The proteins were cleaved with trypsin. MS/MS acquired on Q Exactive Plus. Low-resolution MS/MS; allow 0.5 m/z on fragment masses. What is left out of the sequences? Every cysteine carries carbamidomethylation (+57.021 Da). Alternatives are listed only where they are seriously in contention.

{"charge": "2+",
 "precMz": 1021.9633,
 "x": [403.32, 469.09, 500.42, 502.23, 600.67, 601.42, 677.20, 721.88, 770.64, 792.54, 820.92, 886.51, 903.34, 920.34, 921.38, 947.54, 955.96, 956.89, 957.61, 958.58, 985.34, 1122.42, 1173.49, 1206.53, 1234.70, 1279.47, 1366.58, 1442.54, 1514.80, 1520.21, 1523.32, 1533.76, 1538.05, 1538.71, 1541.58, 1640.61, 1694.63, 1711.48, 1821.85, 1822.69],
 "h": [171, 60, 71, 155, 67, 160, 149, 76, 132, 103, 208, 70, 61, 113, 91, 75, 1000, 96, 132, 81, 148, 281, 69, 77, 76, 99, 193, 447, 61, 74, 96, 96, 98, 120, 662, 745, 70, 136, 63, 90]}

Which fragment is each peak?
403.32 [y4] | 502.23 [y5 +V] | 601.42 [y6 +V] | 1122.42 [y10] | 1366.58 [y12 +DE] | 1538.71 [y14 +TA] | 677.20 [b6] | 792.54 [b7 +D] | 1279.47 [b11] | 1442.54 [b12 +Y] | 1541.58 [b13 +V] | 1640.61 [b14 +V] | 1711.48 [b15 +A] | 1234.70 [y11-NH3] | 903.34 [b8-H2O] | 1694.63 [b15-NH3] | 1821.85 [b16-H2O] | 1822.69 [b16-NH3]

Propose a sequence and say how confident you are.
IDYLTADEEDNYVVAQAN
Conf.: 0.99

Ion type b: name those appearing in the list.
b6, b7, b11, b12, b13, b14 and b15.